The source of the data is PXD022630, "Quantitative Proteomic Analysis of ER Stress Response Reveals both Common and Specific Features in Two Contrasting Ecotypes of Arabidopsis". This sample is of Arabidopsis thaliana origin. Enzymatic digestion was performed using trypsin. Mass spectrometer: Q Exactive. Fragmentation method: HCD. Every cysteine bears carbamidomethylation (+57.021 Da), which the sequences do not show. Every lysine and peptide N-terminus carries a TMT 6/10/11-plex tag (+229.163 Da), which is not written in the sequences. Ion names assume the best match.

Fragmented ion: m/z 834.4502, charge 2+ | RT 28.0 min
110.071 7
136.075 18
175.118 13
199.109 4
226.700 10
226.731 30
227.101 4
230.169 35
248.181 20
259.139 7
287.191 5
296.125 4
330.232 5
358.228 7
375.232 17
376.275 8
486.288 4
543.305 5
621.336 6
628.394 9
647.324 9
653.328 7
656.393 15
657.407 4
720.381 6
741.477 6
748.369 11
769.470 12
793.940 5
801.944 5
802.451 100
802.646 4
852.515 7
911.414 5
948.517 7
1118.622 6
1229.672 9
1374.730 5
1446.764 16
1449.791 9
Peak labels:
175.118 → y1 +R
375.232 → y3 +VT
653.328 → y5 +YD
287.191 → b1 +G
358.228 → b2 +A
486.288 → b3 +Q
543.305 → b4 +G
656.393 → b5 +I
769.470 → b6 +I
259.139 → y2-NH3
948.517 → y8-CH4SO
1118.622 → y10-CH4SO
647.324 → y11-NH3(2+)
852.515 → b7-CH4SO
1229.672 → b10-CH4SO
1374.730 → b11-H2O
330.232 → a2
628.394 → a5
741.477 → a6
802.451 → precursor-CH4SO(2+)
136.075 → immonium Y
230.169 → cleaved tag
Match: GAQGIIM(+15.99)VYDVTR
Estimated probability: 99%
Modified residues: oxidation on M7
Explained intensity: 66%
Observed mass: 1666.886 Da
Stretches of unproven order: M7-V8, Y9-D10, V11-T12